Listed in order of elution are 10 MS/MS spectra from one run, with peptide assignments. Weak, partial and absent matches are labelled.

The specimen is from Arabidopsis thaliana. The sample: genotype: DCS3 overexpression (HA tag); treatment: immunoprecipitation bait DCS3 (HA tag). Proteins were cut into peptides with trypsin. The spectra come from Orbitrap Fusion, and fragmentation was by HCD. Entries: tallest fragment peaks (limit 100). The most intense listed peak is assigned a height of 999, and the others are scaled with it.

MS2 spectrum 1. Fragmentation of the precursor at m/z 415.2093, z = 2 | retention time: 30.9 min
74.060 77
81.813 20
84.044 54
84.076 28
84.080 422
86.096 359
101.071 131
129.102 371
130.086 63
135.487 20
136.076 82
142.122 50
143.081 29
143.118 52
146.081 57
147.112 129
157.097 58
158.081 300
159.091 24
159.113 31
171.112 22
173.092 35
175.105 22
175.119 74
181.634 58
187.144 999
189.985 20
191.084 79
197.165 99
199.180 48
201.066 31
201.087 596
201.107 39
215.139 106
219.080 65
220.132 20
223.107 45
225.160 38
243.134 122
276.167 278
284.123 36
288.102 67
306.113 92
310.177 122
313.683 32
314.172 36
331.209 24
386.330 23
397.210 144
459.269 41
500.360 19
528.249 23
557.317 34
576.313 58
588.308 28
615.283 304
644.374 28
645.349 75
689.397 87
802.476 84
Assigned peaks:
74.060	a1
84.080	imm(K-NH3)
86.096	imm(L/I)
129.102	y1-H2O
130.086	y1-NH3
136.076	imm(Y)
147.112	y1
187.144	a2
215.139	b2
288.102	internal-SMS-H2O
306.113	internal-SMS
310.177	y2
397.210	y3
528.249	y4
615.283	y5
Possible peptides: {"TISMSYK": "likely"}

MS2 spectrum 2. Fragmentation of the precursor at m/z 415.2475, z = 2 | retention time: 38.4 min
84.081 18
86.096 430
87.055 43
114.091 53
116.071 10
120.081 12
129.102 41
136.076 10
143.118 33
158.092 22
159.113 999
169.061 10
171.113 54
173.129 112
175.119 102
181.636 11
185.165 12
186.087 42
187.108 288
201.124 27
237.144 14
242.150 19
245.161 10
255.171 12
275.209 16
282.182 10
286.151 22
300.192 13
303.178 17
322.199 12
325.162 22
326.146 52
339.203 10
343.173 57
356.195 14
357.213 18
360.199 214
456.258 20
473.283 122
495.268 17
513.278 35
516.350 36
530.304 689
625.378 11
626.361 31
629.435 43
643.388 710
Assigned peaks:
86.096	imm(L/I)
87.055	imm(N)
143.118	internal-IG-CO
158.092	y1-NH3
159.113	a2
171.113	internal-IG
173.129	internal-SI-CO
175.119	y1
186.087	internal-NA
187.108	b2
201.124	internal-SI
237.144	y4^2
282.182	b3-H2O
300.192	b3
322.199	y6^2
339.203	b4-H2O
356.195	internal-IGNA
357.213	b4
456.258	y4-NH3
473.283	y4
513.278	y5-NH3
530.304	y5
626.361	y6-NH3
643.388	y6
Possible peptides: {"VSIGNALR": "toss-up"}

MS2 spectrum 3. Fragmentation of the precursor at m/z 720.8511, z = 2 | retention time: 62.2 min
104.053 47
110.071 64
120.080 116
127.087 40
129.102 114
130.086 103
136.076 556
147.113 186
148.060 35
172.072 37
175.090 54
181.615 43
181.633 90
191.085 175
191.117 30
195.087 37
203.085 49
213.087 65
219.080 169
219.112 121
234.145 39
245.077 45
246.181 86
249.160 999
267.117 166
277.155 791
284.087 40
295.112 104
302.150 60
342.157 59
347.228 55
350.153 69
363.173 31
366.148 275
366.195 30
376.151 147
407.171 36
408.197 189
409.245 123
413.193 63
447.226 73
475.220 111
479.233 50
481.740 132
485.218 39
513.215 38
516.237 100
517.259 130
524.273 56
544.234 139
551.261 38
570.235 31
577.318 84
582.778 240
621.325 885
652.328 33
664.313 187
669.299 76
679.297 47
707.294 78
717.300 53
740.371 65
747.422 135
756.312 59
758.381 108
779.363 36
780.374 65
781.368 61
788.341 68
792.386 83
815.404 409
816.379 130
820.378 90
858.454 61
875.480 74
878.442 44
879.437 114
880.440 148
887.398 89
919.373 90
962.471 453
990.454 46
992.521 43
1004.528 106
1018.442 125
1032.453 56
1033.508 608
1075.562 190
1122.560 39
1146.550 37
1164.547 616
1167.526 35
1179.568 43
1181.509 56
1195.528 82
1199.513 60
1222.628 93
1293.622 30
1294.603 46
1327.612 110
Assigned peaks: none made
Possible peptides: no confident match

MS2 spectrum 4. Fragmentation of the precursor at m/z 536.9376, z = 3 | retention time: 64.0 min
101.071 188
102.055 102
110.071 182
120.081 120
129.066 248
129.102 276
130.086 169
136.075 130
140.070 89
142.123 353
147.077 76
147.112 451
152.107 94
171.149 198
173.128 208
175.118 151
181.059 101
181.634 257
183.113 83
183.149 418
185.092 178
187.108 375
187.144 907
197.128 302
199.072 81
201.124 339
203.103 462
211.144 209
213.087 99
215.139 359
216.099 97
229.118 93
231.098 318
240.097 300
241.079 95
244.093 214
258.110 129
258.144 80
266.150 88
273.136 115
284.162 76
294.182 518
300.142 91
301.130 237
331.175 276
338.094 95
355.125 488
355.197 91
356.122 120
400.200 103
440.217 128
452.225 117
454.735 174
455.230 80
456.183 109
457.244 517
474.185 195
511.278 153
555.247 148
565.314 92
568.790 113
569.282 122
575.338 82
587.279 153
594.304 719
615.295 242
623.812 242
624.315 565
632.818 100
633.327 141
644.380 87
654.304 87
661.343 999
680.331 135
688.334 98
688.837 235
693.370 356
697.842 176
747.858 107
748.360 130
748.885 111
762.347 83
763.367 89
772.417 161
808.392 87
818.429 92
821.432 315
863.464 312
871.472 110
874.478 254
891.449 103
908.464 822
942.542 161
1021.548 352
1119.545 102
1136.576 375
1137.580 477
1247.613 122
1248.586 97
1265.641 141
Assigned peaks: none made
Possible peptides: not identified
Part of the spectrum fits: ITEQDLSQVHYFK, 3+, precursor 536.61. Ions: y1 147.112, b2 215.139, y2 294.182, y3 457.244, y4 594.304, y5 693.370, y6 821.432, y7 908.464, y8 1021.548, y9 1136.576

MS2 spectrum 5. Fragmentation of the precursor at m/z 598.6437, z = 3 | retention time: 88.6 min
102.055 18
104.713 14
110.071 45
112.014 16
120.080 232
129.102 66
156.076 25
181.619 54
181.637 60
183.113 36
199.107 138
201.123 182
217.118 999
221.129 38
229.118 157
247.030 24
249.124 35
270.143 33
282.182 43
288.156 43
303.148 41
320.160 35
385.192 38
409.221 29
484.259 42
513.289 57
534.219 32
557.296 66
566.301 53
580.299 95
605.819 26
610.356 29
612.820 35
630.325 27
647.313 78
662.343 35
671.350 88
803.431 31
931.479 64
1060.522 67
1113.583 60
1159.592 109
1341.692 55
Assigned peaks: none made
Possible peptides: not identified

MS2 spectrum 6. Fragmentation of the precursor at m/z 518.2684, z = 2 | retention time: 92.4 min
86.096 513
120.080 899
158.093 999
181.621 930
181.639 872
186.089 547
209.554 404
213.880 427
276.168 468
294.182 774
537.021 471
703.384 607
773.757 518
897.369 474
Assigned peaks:
120.080	imm(F)
158.093	a2
186.089	b2
276.168	y2-H2O
294.182	y2
703.384	y5
Possible peptides: {"NAFFYVFK": "likely"}

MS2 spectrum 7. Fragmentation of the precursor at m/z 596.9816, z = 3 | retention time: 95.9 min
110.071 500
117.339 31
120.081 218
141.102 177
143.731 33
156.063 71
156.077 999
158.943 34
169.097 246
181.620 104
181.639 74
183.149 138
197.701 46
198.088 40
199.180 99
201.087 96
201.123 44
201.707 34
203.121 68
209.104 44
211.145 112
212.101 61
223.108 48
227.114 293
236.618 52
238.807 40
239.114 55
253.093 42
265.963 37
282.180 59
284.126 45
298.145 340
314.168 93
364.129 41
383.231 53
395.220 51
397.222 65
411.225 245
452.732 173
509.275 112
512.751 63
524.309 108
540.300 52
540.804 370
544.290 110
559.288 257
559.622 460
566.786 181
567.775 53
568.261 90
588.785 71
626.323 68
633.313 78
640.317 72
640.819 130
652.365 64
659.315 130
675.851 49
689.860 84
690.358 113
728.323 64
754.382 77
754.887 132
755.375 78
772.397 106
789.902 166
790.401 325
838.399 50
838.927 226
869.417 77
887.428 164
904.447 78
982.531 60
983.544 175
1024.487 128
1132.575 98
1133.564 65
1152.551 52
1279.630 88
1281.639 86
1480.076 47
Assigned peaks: none made
Possible peptides: no confident match

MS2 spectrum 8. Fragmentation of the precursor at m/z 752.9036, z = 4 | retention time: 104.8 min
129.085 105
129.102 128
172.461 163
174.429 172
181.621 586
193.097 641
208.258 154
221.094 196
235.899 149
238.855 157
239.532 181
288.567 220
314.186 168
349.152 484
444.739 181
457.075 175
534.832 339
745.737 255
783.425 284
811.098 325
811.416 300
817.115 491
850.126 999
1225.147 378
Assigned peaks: none made
Possible peptides: unassigned

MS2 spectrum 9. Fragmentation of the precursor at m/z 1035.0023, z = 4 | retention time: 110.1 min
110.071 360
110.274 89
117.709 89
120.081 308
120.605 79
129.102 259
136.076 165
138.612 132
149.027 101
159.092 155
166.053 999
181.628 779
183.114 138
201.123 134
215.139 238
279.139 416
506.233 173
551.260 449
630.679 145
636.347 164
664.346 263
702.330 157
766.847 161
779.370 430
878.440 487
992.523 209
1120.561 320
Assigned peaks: none made
Possible peptides: no confident match

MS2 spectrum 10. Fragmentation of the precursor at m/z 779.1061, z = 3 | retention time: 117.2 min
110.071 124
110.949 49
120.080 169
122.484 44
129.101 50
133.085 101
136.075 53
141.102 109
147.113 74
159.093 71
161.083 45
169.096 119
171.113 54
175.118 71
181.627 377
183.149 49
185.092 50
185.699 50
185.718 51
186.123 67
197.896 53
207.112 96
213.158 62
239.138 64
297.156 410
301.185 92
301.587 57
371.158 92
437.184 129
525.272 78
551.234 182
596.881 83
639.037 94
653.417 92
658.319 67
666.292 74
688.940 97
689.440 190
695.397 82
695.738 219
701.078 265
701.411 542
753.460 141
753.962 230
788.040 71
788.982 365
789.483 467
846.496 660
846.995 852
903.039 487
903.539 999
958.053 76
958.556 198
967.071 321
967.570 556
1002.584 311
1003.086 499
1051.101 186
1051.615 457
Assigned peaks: none made
Possible peptides: no peptide assigned